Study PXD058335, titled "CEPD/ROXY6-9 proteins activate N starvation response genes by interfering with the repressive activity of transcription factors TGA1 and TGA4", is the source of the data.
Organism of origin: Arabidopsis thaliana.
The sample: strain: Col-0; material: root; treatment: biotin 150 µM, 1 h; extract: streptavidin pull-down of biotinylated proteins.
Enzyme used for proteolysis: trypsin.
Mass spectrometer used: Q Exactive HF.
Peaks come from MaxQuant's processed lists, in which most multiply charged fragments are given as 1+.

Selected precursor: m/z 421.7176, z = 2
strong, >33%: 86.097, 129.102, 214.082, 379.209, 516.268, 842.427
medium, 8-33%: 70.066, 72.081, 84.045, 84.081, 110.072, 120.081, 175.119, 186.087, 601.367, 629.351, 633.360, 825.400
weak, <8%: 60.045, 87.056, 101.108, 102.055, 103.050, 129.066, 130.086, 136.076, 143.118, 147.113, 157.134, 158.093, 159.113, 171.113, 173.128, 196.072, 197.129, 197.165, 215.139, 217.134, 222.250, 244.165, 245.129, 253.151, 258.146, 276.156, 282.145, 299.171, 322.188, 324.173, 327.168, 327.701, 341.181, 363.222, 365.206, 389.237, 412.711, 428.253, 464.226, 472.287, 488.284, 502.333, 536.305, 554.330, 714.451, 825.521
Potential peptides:
* [+27.9949]-GQIHGFR (probable, 85%)
Modifications: formylation on the N-terminus
Elemental formula: C37H55N13O10
Monoisotopic mass: 841.4195 Da
Bonds covered: 5 of 6
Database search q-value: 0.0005
Marked peaks: 84.045 imm. Q-NH3, 86.097 imm. L/I, 110.072 imm. H, 120.081 imm. F, 158.093 y1-NH3, 175.119 y1, 186.087 a2, 196.072 b2-H2O, 214.082 b2, 299.171 a3, 322.188 y2, 327.168 b3, 379.209 y3, 412.711 precursor-H2O(2+), 464.226 b4, 516.268 y4, 629.351 y5, 842.427 precursor